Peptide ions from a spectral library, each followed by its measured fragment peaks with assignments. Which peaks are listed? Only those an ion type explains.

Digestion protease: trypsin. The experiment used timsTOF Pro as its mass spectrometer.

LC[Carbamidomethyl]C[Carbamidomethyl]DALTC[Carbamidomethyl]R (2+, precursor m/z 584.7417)
318.119/8 [y2-NH3]
335.142/6 [y2]
436.089/15 [internal C[Carbamidomethyl]C[Carbamidomethyl]D]
436.187/23 [y3]
528.210/6 [y8²⁺]
531.268/5 [y4-H2O]
549.268/14 [y4]
620.316/24 [y5]
735.336/67 [y6]
895.368/100 [y7]
1055.400/20 [y8]
Posterior probability: 99%